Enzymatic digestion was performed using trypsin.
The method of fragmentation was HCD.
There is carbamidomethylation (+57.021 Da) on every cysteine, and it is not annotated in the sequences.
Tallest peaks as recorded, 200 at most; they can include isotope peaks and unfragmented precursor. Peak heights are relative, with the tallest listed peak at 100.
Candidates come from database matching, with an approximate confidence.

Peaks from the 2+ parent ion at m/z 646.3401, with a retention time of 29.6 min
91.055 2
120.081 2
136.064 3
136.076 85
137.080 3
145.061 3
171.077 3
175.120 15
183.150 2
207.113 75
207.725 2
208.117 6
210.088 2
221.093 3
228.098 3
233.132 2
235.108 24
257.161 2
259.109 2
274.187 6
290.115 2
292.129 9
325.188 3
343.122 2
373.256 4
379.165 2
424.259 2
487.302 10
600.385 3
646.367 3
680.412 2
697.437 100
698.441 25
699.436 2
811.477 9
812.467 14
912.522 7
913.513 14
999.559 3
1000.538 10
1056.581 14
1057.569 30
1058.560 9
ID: AYGSTN(deam)PINVVR
Reliability: 95%
Elemental formula: C56H90N16O19
Calculated mass: 1290.6568 Da
Cleavages seen: 10 of 11
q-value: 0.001
Stretches of unproven order: A1-Y2
Annotation:
mz,ion
136.076,imm(Y)
137.080,imm(Y) 13C
145.061,internal GS
175.120,y1
207.113,a2
208.117,a2 13C
221.093,internal YG
235.108,b2
257.161,y2-17
274.187,y2
292.129,b3
325.188,internal PIN
373.256,y3
379.165,b4
424.259,internal PINV
487.302,y4
600.385,y5
680.412,y6-17
697.437,y6
698.441,y6 13C
812.467,y7
913.513,y8
1000.538,y9
1057.569,y10